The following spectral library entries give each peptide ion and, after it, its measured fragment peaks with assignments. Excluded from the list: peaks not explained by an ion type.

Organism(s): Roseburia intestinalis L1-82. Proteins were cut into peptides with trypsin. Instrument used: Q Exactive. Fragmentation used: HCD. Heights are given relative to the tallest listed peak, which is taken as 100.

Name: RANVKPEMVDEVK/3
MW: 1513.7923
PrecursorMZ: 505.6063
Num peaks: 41
112.09 1 immonium R-NH3
129.10 100 y1-H2O
130.09 28 y1-NH3
147.11 32 y1
211.12 1 b2-NH3
228.14 1 b2
228.17 4 y2-H2O
246.18 21 y2
314.19 2 a3
325.16 3 b3-NH3
325.19 1 b6-NH3++
333.71 5 b6++
342.19 16 b3
344.15 4 internal VDE
346.14 3 internal MVD
357.21 5 y3-H2O
358.14 10 internal PEM
375.22 4 y3
389.22 3 b7-H2O++
398.23 5 b7++
413.26 42 a4
424.23 2 b4-NH3
441.26 27 b4
457.21 4 internal PEMV
463.75 4 b8++
473.73 13 y8++
475.19 4 internal EMVD
490.25 4 y4
499.93 1 parent-NH3+++
513.28 4 b9++
552.32 6 b5-NH3
569.35 32 b5
570.79 12 b10++
572.24 6 internal PEMVD
589.32 6 y5
635.32 5 b11++
701.28 3 internal PEMVDE
720.36 10 y6
831.39 2 y7-H2O
849.40 7 y7
946.45 19 y8
Conf.: 99%

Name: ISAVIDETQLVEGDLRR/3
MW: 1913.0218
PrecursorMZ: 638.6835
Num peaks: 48
143.12 17 internal AV-CO
159.08 9 internal SA
171.11 10 internal AV
173.13 36 a2
175.12 37 y1
183.11 60 b2-H2O
185.16 14 internal VI-CO
201.12 41 b2
212.10 3 internal TQ-H2O
213.16 10 internal VI
217.08 4 internal DE-CO
229.12 10 internal ID
230.11 10 internal TQ
240.13 6 internal SAV-H2O
242.15 3 internal QL
244.17 6 a3
245.08 4 internal DE
254.15 78 b3-H2O
258.14 19 internal SAV
272.16 20 b3
341.15 3 internal ETQ-H2O
343.23 18 a4
353.22 3 b4-H2O
358.16 3 internal IDE
359.16 4 internal ETQ
371.23 12 b4
444.30 19 y3
593.83 19 y10++
599.33 8 y5-NH3
616.35 14 y5
649.34 7 y11-H2O++
649.85 8 y11-H2O++ M+1
658.35 49 y11++
707.35 6 y12-NH3++
715.86 49 y12++
763.90 7 y13-NH3++
772.41 100 y13++
821.94 29 y14++
822.44 33 y14++ M+1
827.43 10 y7-NH3
857.46 52 y15++
891.97 7 y16-H2O++
892.47 9 y16-H2O++ M+1
900.98 67 y16++
940.53 4 y8-NH3
1068.58 3 y9-NH3
1169.64 3 b11
1413.70 3 y12-NH3
Conf.: 99%

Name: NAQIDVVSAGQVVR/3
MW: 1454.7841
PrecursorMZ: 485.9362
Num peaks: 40
101.07 31 immonium Q
129.07 10 internal AG
131.08 24 internal SA-CO
141.07 9 internal SA-H2O
158.09 18 a2
159.08 19 internal SA
169.06 4 b2-NH3
169.10 5 internal VS-H2O
175.12 34 y1
186.09 24 b2
187.11 9 internal VS
200.10 9 internal AQ
201.12 6 internal ID-CO
215.10 6 internal DV
216.10 3 internal SAG
229.12 5 internal ID
257.12 5 internal AGQ
257.16 8 y2-NH3
274.19 15 y2
285.16 6 internal GQV
297.12 7 b3-NH3
314.15 32 b3
344.16 5 internal SAGQ
356.23 4 y3-NH3
357.18 8 internal QID
373.26 19 y3
427.23 5 b4
428.21 3 internal AQID
501.31 13 y4
525.23 4 b5-NH3
541.31 5 y5-NH3
542.26 16 b5
558.34 72 y5
623.31 2 b6-H2O
624.30 10 b6-NH3
629.37 34 y6
641.32 18 b6
698.39 4 y7-H2O
716.40 100 y7
815.47 10 y8
Conf.: 99%